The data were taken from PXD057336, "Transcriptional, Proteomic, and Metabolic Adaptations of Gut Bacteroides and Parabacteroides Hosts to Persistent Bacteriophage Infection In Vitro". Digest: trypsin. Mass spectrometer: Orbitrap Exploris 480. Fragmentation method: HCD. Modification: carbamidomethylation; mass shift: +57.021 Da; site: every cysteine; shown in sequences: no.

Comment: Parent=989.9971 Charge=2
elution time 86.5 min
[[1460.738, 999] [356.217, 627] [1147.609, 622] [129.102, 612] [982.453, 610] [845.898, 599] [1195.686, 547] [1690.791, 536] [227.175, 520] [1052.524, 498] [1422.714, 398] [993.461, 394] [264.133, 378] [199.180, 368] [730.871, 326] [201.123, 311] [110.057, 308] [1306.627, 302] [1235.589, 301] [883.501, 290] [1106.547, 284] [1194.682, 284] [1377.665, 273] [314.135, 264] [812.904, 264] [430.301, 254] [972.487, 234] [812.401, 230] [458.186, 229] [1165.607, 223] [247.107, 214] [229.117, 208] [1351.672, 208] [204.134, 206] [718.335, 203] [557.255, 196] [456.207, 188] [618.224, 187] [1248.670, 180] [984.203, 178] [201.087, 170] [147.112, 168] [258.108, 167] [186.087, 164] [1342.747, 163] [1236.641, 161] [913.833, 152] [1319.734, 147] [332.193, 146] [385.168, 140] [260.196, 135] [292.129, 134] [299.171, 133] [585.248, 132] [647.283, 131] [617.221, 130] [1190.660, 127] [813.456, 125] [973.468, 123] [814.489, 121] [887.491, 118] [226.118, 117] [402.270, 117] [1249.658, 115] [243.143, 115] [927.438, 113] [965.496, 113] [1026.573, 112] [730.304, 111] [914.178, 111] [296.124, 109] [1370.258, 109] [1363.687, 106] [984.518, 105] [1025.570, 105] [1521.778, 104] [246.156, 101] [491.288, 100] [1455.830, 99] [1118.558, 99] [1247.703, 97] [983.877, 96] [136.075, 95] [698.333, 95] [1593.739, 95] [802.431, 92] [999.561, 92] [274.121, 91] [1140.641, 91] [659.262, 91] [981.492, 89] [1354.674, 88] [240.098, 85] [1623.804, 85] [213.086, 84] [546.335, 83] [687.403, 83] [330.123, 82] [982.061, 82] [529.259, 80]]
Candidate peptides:
* LLEYPDTPYSQEALIAR 0.90
Modifications: none
Chemical formula: C90H139N21O29
Calculated monoisotopic mass: 1978.0048 Da
Precursor mass error: -12.7 ppm
Explained intensity: 24%
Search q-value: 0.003
Measured neutral mass: 1977.980 Da
Peak annotations:
y13 1460.738
b3 356.217
y10 1147.609
b2 227.175
a2 199.180
y13++ 730.871
internal PDT 314.135
y14++ isotope 812.904
y14++ 812.401
y8 887.491
internal PDT-H2O 296.124
y12 1363.687
y2 246.156
immonium Y 136.075
precursor-NH3++ 981.492
y14 1623.804